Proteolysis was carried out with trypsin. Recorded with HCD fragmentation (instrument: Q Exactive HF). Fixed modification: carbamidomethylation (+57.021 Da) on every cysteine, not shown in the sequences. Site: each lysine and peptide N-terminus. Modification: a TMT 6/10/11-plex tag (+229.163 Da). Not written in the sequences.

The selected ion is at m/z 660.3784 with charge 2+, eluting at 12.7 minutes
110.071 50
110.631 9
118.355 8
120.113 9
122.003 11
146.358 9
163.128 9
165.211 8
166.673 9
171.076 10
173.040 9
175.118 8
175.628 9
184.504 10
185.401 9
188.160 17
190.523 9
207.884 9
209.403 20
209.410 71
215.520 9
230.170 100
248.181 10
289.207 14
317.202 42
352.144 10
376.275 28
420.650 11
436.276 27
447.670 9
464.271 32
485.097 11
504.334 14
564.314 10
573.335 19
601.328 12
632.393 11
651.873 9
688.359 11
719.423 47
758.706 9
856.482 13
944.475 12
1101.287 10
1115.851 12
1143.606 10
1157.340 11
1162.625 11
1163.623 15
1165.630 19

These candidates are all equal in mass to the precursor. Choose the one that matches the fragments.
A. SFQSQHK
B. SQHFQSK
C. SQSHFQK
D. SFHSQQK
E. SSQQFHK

SFHSQQK, choice D.

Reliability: 99%
Marked peaks:
ion	m/z
intact tag	230.170
imm H	110.071
y4	719.423
b1	317.202
b2	464.271
y1	376.275
a2	436.276
a3	573.335
y2	504.334
a1	289.207
y5	856.482
b6	944.475
b3	601.328
y3	632.393
b4	688.359